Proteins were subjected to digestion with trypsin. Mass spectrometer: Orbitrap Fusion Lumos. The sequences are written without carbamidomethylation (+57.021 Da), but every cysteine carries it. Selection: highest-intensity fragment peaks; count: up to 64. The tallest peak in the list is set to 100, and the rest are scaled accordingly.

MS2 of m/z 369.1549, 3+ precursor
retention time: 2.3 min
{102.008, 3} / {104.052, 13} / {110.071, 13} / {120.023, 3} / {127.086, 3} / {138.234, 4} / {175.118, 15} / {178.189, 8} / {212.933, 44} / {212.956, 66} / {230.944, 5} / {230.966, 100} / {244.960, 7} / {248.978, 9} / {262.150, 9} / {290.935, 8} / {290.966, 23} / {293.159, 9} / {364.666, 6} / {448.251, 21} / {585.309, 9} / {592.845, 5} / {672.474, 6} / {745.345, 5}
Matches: {"MDNCHSVSR": "99%"}
Elemental formula: C41H68N16O16S2 | Precursor mass error: -1.1 ppm | Bond coverage: 5 of 8 | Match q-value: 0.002 | Neutral mass: 1104.443 Da | Order not fixed by the main ion series: M1-N3, S6-V7
Fragment matches: 104.052 immonium M; 110.071 immonium H; 175.118 y1; 262.150 y2; 293.159 y5^2; 448.251 y4; 585.309 y5; 745.345 y6